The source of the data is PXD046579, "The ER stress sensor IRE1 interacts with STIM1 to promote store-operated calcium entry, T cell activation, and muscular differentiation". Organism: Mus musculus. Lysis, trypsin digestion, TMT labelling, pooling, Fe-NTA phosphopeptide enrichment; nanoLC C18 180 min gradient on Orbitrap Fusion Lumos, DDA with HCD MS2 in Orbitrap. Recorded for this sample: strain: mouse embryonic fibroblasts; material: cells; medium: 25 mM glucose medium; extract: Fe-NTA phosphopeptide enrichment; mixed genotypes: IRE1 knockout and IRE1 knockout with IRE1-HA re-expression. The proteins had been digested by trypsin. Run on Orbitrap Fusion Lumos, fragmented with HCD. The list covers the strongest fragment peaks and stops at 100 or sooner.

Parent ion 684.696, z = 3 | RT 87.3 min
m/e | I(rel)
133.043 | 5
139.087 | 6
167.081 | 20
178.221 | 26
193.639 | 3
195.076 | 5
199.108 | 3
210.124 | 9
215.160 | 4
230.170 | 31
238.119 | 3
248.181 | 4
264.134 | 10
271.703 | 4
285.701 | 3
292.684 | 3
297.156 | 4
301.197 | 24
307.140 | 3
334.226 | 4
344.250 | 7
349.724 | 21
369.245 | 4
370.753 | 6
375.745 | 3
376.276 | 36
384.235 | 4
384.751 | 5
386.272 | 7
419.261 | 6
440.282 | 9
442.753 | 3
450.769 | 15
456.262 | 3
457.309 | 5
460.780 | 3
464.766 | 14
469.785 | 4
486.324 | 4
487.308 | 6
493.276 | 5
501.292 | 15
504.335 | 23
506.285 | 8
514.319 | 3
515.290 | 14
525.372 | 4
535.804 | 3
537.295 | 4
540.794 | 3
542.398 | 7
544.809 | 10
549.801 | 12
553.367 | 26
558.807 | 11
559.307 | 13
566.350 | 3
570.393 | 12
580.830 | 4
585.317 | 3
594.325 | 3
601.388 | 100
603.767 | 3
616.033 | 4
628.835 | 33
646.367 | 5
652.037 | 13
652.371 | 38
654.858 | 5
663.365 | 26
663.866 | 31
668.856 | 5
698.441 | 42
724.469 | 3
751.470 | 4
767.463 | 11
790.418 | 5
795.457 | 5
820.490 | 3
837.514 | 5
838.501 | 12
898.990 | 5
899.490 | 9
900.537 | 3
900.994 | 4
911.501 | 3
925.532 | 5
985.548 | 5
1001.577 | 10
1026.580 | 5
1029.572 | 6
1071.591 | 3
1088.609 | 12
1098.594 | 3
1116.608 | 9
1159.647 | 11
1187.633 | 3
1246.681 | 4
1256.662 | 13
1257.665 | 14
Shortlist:
  [+229.1629]-RALPTC[+57.0215]TSAS[+79.9663]PPQK[+229.1629], 0.99
PTMs: a TMT 6/10/11-plex tag on the N-terminus, carbamidomethylation on C6, phosphorylation on S10 and a TMT 6/10/11-plex tag on K14
Theoretical neutral mass: 2051.0641 Da
Neutral mass: 2051.066 Da
Order not fixed by the main ion series: none
Identified fragments:
- imm(C(cam)), 133.043
- b1(2+), 193.639
- internal PT, 199.108
- whole tag, 230.170
- b3(2+), 285.701
- y3-17(2+), 292.684
- y3(2+), 301.197
- b4(2+), 334.226
- y4(2+), 349.724
- b5-18(2+), 375.745
- y1, 376.276
- y5-98(2+), 384.235
- b5(2+), 384.751
- b1, 386.272
- b2-17, 440.282
- b2, 457.309
- b6(2+), 464.766
- y2-18, 486.324
- y2-17, 487.308
- y2, 504.335
- b7-18(2+), 506.285
- b7(2+), 515.290
- a3, 542.398
- b8-18(2+), 549.801
- b3-17, 553.367
- b8(2+), 558.807
- b8(2+) isotope, 559.307
- b3, 570.393
- b9-18(2+), 585.317
- b9(2+), 594.325
- y3, 601.388
- b10-98(2+), 628.835
- precursor-98(3+), 652.037
- y4, 698.441
- b5-17, 751.470
- y5-98, 767.463
- y6-98, 838.501
- b6-17, 911.501
- y7-98, 925.532
- a7, 1001.577
- y8-98, 1026.580
- b7, 1029.572
- a8, 1088.609
- b8-18, 1098.594
- b8, 1116.608
- a9, 1159.647
- b9, 1187.633
- b10-98, 1256.662
- b10-98 isotope, 1257.665